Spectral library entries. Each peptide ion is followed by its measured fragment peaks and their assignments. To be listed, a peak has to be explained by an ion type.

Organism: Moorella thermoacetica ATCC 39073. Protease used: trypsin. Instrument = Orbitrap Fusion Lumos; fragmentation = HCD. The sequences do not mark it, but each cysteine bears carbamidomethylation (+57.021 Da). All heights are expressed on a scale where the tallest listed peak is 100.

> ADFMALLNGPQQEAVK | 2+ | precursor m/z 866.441
- 120.08: 83 imm(F)
- 129.10: 42 y(1)-H2O
- 130.09: 69 y(1)-NH3
- 147.11: 41 y(1)
- 334.14: 64 b(3)
- 350.15: 28 internal FMA
- 465.19: 37 b(4)
- 536.22: 42 b(5)
- 799.44: 27 y(7)
- 856.45: 100 y(8)
- 857.44: 30 parent-H2O²⁺
- 970.50: 90 y(9)
- 1083.58: 71 y(10)
Probability: 0.99

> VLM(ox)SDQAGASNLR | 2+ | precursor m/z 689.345
- 175.12: 28 y(1)
- 185.17: 36 a(2)
- 213.16: 26 b(2)
- 235.07: 15 internal M(ox)S
- 261.13: 10 internal LM(ox)
- 350.10: 9 internal M(ox)SD
- 360.20: 12 b(3)
- 489.28: 23 y(4)
- 560.31: 10 y(5)
- 617.34: 82 y(6)
- 799.41: 19 y(8)-NH3
- 816.43: 54 y(8)
- 931.46: 32 y(9)
- 1000.48: 12 y(10)-H2O
- 1001.46: 9 y(10)-NH3
- 1018.49: 100 y(10)
- 1101.53: 42 y(11)-CH4SO
- 1165.53: 17 y(11)
Probability: 0.99